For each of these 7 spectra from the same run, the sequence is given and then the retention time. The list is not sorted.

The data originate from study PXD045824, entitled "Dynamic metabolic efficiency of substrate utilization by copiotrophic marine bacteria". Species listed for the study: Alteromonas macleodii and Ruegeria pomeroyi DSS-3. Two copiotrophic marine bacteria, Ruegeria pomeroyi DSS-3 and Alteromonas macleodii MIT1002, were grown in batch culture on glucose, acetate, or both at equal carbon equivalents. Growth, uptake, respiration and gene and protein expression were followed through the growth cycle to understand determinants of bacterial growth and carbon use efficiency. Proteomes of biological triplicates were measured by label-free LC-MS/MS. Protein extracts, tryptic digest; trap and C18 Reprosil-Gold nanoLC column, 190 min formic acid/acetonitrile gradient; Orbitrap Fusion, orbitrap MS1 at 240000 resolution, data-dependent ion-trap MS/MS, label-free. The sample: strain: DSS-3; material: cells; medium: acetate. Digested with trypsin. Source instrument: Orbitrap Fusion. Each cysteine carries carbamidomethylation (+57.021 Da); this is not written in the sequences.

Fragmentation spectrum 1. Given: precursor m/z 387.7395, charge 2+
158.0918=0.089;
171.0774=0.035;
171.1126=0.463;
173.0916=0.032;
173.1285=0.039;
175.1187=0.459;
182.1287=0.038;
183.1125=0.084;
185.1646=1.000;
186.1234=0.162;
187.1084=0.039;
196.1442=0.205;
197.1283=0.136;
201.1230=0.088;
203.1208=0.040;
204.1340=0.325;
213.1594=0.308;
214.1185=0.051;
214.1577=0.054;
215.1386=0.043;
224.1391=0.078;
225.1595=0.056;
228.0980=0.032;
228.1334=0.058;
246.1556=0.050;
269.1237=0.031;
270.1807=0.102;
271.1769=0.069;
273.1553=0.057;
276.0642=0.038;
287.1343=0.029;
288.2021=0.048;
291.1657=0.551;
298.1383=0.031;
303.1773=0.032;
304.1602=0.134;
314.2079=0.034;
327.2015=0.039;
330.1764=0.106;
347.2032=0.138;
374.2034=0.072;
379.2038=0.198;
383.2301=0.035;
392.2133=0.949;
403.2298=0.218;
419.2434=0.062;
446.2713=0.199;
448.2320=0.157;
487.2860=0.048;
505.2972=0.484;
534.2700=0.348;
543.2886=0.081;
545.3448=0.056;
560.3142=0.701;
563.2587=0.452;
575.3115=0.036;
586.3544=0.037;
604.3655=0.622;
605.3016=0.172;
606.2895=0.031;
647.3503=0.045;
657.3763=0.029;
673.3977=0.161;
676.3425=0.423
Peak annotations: {"392.2133": "y4", "604.3655": "y6", "291.1657": "y3", "505.2972": "y5", "171.1126": "b2", "204.1340": "y2", "186.1234": "y2-H2O", "270.1807": "b3", "374.2034": "y4-H2O", "273.1553": "y3-H2O", "487.2860": "y5-H2O", "187.1084": "y2-NH3", "586.3544": "y6-H2O", "314.2079": "int VIT"}
Leading candidate: GIVITSGK
Match confidence: firm
Alternatives: none
Likely co-fragmented peptide: VLNVTAR, 2+, precursor 386.74. Ions: y1 175.1187, b2 213.1594, y2 246.1556, b3 327.2015, y3 347.2032, y4 446.2713, y5 560.3142, y6 673.3977
tR = 45.9 min

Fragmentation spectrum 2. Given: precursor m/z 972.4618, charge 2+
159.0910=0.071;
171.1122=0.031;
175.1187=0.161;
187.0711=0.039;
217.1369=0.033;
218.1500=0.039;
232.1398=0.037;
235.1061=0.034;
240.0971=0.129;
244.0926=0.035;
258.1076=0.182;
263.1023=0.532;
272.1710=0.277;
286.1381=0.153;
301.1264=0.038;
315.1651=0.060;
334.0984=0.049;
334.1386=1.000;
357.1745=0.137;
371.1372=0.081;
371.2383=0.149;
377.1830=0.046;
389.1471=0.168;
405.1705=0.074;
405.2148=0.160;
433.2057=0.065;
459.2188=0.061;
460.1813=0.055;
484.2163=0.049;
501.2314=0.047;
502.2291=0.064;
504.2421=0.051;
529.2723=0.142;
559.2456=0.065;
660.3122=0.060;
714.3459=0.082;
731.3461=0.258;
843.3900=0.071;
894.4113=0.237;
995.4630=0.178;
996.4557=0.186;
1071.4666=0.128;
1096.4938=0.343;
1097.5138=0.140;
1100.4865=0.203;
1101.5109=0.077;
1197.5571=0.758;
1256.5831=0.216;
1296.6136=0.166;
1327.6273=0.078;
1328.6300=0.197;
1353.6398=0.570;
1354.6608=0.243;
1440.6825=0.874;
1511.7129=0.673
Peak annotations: {"334.1386": "b3", "1440.6825": "y13", "1197.5571": "y10", "1511.7129": "y14", "1353.6398": "y12", "263.1023": "b2", "1096.4938": "y9", "272.1710": "y2", "731.3461": "y6", "894.4113": "y7", "995.4630": "y8", "1296.6136": "y11", "175.1187": "y1", "405.2148": "a4", "286.1381": "int DAV", "371.2383": "y3", "357.1745": "int DAVA", "433.2057": "b4", "660.3122": "y5", "315.1651": "int VASG", "460.1813": "int ACEV", "504.2421": "b5", "187.0711": "int DA", "235.1061": "a2", "171.1122": "int AV"}
Leading candidate: FDAVASGVTTTYACEVPR
Match confidence: firm
Alternatives: none
Likely co-fragmented peptide: EQMILAGVEGAENAPAEGR, 2+, precursor 971.47. Ions: y2 232.1398, b2 258.1076, b3 389.1471, b4 502.2291, y5 529.2723, y7 714.3459, y8 843.3900, y11 1100.4865, y13 1256.5831, y14 1327.6273
tR = 88.0 min

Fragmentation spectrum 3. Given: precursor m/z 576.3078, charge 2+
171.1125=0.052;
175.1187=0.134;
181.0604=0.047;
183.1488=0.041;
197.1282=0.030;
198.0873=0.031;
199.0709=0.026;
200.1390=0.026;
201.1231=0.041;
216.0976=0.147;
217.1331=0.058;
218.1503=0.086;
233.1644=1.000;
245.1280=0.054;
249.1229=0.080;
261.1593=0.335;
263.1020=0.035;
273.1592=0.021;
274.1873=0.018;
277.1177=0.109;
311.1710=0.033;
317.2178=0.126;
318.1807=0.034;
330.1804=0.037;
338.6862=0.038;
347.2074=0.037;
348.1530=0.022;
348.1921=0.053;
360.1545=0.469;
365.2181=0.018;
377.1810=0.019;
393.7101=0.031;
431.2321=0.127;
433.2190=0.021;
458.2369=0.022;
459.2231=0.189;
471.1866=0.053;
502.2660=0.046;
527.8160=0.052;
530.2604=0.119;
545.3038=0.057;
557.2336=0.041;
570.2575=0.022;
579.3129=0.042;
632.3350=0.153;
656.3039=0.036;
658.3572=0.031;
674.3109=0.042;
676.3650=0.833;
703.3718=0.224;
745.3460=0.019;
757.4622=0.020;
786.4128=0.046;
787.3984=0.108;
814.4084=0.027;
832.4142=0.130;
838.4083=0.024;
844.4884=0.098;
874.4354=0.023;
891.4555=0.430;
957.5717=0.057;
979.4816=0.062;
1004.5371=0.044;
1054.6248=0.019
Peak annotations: {"233.1644": "a2", "676.3650": "y6", "360.1545": "int PFD", "891.4555": "y8", "261.1593": "b2", "459.2231": "b4-NH3", "216.0976": "int SQ", "317.2178": "y3", "530.2604": "int PFDVA", "787.3984": "y7-NH3", "218.1503": "y2", "217.1331": "int PF-CO", "245.1280": "int PF", "348.1921": "b3", "171.1125": "int VA", "786.4128": "y7-H2O", "1004.5371": "y9", "579.3129": "y5", "201.1231": "y2-NH3", "338.6862": "y6²⁺", "330.1804": "b3-H2O", "263.1020": "int FD", "198.0873": "int SQ-H2O", "393.7101": "y7-H2O²⁺", "658.3572": "y6-H2O", "200.1390": "y2-H2O", "874.4354": "y8-NH3", "458.2369": "b4-H2O"}
Leading candidate: FLSQPFDVAK
Match confidence: firm
Alternatives: none
tR = 86.8 min

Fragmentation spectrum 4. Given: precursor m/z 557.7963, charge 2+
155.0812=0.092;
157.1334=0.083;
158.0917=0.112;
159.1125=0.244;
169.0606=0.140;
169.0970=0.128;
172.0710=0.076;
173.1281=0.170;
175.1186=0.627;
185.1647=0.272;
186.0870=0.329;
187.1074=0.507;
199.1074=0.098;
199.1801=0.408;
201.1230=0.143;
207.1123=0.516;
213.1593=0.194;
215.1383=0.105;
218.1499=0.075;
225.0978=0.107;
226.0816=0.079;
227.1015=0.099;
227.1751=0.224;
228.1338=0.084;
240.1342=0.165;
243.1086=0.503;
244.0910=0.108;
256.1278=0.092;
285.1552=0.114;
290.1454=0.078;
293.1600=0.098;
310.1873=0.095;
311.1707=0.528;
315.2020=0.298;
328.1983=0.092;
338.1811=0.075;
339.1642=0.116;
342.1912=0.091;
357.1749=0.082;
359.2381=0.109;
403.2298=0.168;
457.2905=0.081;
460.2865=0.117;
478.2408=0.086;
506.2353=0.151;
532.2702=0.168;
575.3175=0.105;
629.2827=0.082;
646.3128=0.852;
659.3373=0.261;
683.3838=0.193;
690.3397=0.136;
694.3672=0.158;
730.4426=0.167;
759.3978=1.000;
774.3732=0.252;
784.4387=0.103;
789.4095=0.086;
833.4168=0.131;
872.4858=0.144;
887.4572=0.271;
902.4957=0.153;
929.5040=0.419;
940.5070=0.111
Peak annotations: {"759.3978": "y6", "646.3128": "y5", "175.1186": "y1", "243.1086": "b3", "929.5040": "y8", "186.0870": "b2", "403.2298": "y3", "532.2702": "y4", "872.4858": "y7", "169.0606": "b2-NH3", "339.1642": "b4-NH3", "285.1552": "int NGL", "158.0917": "a2", "225.0978": "b3-H2O", "629.2827": "y5-NH3", "357.1749": "int INE", "226.0816": "b3-NH3", "290.1454": "y2", "338.1811": "b4-H2O"}
Leading candidate: ANGLINEIDR
Match confidence: firm
Alternatives: none
tR = 76.7 min

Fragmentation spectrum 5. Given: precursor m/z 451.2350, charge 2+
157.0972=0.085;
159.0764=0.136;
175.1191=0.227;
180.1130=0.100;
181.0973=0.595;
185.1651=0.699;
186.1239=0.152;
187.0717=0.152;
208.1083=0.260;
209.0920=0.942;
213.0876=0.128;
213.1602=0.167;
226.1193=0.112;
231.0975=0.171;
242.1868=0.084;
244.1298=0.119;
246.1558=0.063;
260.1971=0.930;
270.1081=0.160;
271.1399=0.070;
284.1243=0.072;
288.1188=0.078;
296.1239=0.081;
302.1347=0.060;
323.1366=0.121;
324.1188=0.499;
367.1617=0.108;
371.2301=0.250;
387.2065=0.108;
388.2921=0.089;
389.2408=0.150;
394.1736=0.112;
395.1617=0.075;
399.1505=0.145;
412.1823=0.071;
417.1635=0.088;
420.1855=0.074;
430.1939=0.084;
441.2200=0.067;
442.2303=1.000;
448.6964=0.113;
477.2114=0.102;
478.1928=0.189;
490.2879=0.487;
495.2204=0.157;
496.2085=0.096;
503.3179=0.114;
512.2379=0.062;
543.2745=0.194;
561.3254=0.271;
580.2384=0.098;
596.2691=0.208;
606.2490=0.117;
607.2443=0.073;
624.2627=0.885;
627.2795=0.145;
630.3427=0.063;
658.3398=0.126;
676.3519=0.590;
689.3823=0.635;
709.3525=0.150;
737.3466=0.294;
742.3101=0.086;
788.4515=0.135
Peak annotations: {"442.2303": "p-H2O²⁺", "209.0920": "b2-NH3", "260.1971": "y2", "624.2627": "b6-H2O", "676.3519": "y6", "324.1188": "b3-NH3", "490.2879": "y4", "737.3466": "b7-H2O", "561.3254": "y5", "208.1083": "b2-H2O", "371.2301": "y3-H2O", "231.0975": "int TE", "270.1081": "int DAT-H2O", "495.2204": "b5-H2O", "187.0717": "int DA", "389.2408": "y3", "159.0764": "int DA-CO", "213.0876": "int PD", "658.3398": "y6-H2O", "323.1366": "b3-H2O", "394.1736": "b4-H2O", "226.1193": "b2", "387.2065": "y7²⁺", "496.2085": "b5-NH3", "417.1635": "int DATE", "242.1868": "y2-H2O", "288.1188": "int DAT", "284.1243": "int PDA", "412.1823": "b4", "302.1347": "int ATE"}
Leading candidate: QPDATELK
Match confidence: firm
Alternatives: none
tR = 38.3 min

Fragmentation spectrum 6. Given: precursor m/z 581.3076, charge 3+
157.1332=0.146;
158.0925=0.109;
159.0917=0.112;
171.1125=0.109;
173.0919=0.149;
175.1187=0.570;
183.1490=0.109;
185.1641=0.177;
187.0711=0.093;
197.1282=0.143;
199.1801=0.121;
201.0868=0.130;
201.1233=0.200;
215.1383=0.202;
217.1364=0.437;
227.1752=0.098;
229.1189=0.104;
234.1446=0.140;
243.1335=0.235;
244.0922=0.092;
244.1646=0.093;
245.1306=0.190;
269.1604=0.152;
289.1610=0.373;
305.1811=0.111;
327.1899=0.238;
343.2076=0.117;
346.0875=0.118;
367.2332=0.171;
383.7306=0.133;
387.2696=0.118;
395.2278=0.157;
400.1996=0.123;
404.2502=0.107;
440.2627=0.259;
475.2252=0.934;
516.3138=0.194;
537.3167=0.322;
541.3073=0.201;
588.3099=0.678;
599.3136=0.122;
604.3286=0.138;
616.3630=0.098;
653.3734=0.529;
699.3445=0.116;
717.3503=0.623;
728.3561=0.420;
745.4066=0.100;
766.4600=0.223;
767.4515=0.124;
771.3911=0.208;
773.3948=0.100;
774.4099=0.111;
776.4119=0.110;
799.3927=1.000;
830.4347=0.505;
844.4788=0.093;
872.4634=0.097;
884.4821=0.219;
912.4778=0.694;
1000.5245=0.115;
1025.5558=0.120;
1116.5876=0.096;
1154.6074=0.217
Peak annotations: {"799.3927": "b7", "475.2252": "y4", "912.4778": "b8", "588.3099": "y5", "717.3503": "y6", "175.1187": "y1", "830.4347": "y7", "728.3561": "b6", "289.1610": "y2", "243.1335": "int EL", "884.4821": "a8", "1154.6074": "b10", "215.1383": "int EL-CO", "173.0919": "int EA-CO", "201.0868": "int EA", "400.1996": "b7²⁺", "599.3136": "b5", "199.1801": "int IL-CO", "1025.5558": "b9", "699.3445": "y6-H2O", "158.0925": "y1-NH3", "171.1125": "int LG", "227.1752": "int IL", "187.0711": "int GE", "244.0922": "int EN"}
Leading candidate: ARELEEAILELGENR
Match confidence: firm
Alternatives: none
tR = 107.4 min

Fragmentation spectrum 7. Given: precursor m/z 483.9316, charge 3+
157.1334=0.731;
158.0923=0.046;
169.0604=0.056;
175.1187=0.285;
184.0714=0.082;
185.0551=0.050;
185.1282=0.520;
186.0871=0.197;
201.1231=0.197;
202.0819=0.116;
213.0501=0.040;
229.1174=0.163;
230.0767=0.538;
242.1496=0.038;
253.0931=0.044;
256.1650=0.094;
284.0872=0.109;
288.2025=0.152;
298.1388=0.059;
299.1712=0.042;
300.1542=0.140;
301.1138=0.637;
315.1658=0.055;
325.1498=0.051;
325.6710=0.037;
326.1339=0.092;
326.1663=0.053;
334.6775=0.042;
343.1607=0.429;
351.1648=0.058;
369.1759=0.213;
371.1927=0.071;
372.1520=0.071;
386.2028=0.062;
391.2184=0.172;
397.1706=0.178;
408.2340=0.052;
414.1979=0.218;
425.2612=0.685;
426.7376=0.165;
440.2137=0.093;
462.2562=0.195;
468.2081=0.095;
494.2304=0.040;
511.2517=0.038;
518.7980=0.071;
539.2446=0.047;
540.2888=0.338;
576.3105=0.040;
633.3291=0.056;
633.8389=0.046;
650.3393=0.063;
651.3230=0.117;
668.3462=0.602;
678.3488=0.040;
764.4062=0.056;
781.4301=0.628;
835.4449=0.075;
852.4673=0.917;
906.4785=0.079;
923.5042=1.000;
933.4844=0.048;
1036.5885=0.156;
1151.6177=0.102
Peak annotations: {"923.5042": "y8", "852.4673": "y7", "157.1334": "a2", "425.2612": "y3", "301.1138": "int AND", "781.4301": "y6", "668.3462": "y5", "230.0767": "int ND", "185.1282": "b2", "343.1607": "int NDL", "540.2888": "y4", "175.1187": "y1", "414.1979": "b4", "201.1231": "int DL-CO", "186.0871": "int AN", "462.2562": "y8²⁺", "397.1706": "b4-NH3", "391.2184": "y6²⁺", "426.7376": "y7²⁺", "229.1174": "int DL", "1036.5885": "y9", "288.2025": "y2", "300.1542": "int DLA", "651.3230": "y5-NH3", "202.0819": "int ND-CO", "1151.6177": "y10", "256.1650": "int LAA", "906.4785": "y8-NH3", "835.4449": "y7-NH3", "371.1927": "int DLAA", "518.7980": "y9²⁺", "650.3393": "y5-H2O", "386.2028": "a4", "764.4062": "y6-NH3", "633.3291": "y11²⁺", "326.1663": "y5-NH3²⁺", "408.2340": "y3-NH3", "158.0923": "y1-NH3", "253.0931": "int DH", "334.6775": "y5²⁺", "299.1712": "b3", "576.3105": "y10²⁺", "242.1496": "int LQ", "325.6710": "y5-H2O²⁺"}
Leading candidate: IANDLAALQDHIR
Match confidence: firm
Alternatives: none
tR = 83.6 min